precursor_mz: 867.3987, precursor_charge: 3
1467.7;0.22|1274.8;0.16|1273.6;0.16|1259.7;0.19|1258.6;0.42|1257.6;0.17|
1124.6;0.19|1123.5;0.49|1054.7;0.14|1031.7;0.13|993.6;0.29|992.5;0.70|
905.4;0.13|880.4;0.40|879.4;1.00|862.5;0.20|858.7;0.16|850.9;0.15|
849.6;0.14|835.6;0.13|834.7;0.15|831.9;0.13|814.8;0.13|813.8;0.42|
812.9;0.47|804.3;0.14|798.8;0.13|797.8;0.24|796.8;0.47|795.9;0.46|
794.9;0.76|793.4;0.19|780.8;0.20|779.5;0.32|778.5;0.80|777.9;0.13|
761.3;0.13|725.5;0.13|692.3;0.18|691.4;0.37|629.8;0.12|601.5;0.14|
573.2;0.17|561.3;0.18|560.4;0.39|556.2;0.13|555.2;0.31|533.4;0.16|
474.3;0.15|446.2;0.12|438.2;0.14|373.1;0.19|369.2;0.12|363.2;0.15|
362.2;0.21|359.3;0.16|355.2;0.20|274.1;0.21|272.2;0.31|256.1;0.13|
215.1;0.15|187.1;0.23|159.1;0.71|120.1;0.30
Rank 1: GESVTVTMDNVGTWMLTSMNSSPR
Chance of being right: 0.99
Calculated monoisotopic mass: 2599.1717 Da
Error: +1.0 ppm
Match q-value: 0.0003
Species: Homo sapiens
Precursor neutral mass: 2599.174 Da
Order taken from the database: G1-E2, T7-V11, G12-W14, P23-R24
Peak identities: {"y2 +PR": 272.2, "y3 +S": 359.3, "y4 +S": 446.2, "y5 +N": 560.4, "y6 +M": 691.4, "y7 +S": 778.5, "y8 +T": 879.4, "y9 +L": 992.5, "y10 +M": 1123.5, "y13 +GTW": 1467.7, "b2 +GE": 187.1, "b3 +S": 274.1, "b4 +V": 373.1, "b5 +T": 474.3, "b6 +V": 573.2, "y7-NH3": 761.3, "y13-H2O(2+)": 725.5, "y15-H2O(2+)": 831.9, "b3-H2O": 256.1, "b4-H2O": 355.2, "b6-H2O": 555.2, "b13-H2O": 1273.6, "imm(W)": 159.1, "b6-H2O M+1": 556.2, "y5 M+1": 561.3, "y6 M+1": 692.3, "y7 M+1": 779.5, "y8 M+1": 880.4, "y9 M+1": 993.6, "y10 M+1": 1124.6, "b13-H2O M+1": 1274.8}

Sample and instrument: The sample is from Homo sapiens. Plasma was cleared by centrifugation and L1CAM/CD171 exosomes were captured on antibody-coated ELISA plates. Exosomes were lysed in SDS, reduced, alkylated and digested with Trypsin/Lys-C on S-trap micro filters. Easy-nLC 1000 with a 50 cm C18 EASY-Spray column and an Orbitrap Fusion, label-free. Recorded for this sample: material: neuron-derived exosomes from blood plasma; clinical group: Parkinson disease; extract: L1CAM immunocapture, S-trap tryptic digest. Proteolysis: trypsin. Instrument: Orbitrap Fusion (fragmentation by HCD). Fragments were measured at unit resolution, so match them within 0.5 m/z.